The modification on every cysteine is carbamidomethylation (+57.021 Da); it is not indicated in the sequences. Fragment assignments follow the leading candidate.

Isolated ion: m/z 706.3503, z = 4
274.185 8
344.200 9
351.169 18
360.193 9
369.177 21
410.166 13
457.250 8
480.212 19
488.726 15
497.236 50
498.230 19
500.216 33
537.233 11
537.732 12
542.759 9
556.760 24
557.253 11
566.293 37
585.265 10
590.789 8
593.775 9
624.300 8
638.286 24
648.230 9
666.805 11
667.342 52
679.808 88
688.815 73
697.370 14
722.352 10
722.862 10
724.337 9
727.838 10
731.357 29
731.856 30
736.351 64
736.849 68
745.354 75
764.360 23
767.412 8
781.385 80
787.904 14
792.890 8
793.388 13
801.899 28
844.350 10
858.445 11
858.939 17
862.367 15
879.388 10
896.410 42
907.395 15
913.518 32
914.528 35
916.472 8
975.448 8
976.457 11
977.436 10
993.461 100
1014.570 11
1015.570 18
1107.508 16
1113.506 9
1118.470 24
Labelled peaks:
- 274.185: y2+
- 566.293: y4+
- 667.342: y5+
- 781.385: y6+
- 896.410: y7+
- 993.461: y8+
- 497.236: y8++
- 1107.508: y9+
- 648.230: b5+
- 862.367: b7+
- 500.216: b8++
- 556.760: b9++
- 638.286: b10++
- 688.815: b11++
- 745.354: b12++
- 801.899: b13++
- 858.445: b14++
- 764.360: y6-NH3+
- 879.388: y7-NH3+
- 975.448: y8-H2O+
- 488.726: y8-NH3++
- 844.350: b7-H2O+
- 679.808: b11-H2O++
- 736.351: b12-H2O++
- 736.849: b12-NH3++
- 792.890: b13-H2O++
- 793.388: b13-NH3++
- 858.939: b14++ M+1
What it could be:
  CKDDELTHLYTLILNPDNTYEVR, 99%
Calculated mass: 2821.3593 Da; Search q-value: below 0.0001; Neutral mass: 2821.372 Da; Order taken from the database: C1-E5, L6-T7, Y20-E21, V22-R23

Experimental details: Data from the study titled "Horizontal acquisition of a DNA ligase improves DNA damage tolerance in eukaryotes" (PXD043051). The sample was obtained from Adineta vaga. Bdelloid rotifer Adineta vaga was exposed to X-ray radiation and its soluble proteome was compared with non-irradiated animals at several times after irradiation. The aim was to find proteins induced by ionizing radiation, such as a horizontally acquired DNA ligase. Sample details: material: whole animal soluble protein extract. Digestion enzyme: trypsin. The measurements were made on timsTOF Pro.